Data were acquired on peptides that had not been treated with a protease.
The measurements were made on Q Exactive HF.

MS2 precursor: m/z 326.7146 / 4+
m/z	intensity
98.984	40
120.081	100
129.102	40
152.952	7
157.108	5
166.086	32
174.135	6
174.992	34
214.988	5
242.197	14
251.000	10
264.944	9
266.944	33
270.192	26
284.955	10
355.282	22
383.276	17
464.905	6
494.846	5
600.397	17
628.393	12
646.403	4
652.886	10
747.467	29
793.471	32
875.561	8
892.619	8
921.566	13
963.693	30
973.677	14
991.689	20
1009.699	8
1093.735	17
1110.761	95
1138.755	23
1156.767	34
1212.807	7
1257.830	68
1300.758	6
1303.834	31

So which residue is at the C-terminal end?
Phenylalanine [F].

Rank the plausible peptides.
RIIKPRKVFF (high, 99%)

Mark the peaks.
y1 = 166.086, y6 = 793.471, y7 = 921.566, b2 = 270.192, b3 = 383.276, b7 = 892.619, b8 = 991.689, b9 = 1138.755, b8-H2O = 973.677, a2 = 242.197, a3 = 355.282, a8 = 963.693, a9 = 1110.761, precursor = 1303.834, int PRKVF = 628.393, immonium F = 120.081

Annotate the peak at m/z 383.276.
m/z 383.276 is b3: the first 3 residues (RII), charge 1+.

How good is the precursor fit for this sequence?
Calculation gives m/z 326.7145, hence an error of +0.3 ppm.

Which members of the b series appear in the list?
b2, b3, b7, b8 and b9.

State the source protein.
5'-3' exoribonuclease 1 (XRN1, Q8IZH2, Homo sapiens), residues 73 to 82.